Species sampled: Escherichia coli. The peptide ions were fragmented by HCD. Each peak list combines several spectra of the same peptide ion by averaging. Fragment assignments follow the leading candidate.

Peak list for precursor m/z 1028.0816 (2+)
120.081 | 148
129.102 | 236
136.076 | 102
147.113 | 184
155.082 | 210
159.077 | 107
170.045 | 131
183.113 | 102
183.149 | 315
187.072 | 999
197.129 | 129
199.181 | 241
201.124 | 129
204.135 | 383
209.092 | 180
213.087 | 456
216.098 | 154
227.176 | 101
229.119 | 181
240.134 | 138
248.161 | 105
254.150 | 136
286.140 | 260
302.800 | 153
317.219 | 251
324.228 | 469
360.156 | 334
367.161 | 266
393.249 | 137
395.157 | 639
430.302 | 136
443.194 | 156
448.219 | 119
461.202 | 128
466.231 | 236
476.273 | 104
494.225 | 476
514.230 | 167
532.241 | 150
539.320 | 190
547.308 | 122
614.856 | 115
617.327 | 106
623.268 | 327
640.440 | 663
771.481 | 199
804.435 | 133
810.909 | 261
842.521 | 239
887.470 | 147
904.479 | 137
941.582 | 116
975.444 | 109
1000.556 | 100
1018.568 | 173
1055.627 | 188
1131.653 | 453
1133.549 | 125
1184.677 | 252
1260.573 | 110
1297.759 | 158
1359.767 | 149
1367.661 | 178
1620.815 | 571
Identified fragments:
| m/z | ion |
|---|---|
| 147.11 | y(1) +K |
| 204.14 | y(2) +G |
| 317.22 | y(3) +I |
| 430.30 | y(4) +L |
| 640.44 | y(6) +PL |
| 771.48 | y(7) +M |
| 842.52 | y(8) +A |
| 941.58 | y(9) +V |
| 1055.63 | y(10) +N |
| 1184.68 | y(11) +E |
| 1297.76 | y(12) +L |
| 227.18 | b(2) +LL |
| 324.23 | b(3) +P |
| 129.10 | y(1)-H2O |
| 199.18 | a(2) |
| 360.16 | int. PDF |
| 461.20 | int. PDFT |
| 532.24 | int. PDFTA |
| 120.08 | imm. F |
Call: LLPDFTALENVAMPLLIGK, probability 99%
Modified residues: none | Elemental formula: C96H159N21O26S | Calculated mass: 2054.1486 Da | Share of listed intensity explained: 32% | From protein: Lipoprotein-releasing system ATP-binding protein LolD (lolD, P75957) | Protein positions: 98-116 | Taxon: Escherichia coli | Residues the ladder does not order: D4-A7, P14-L15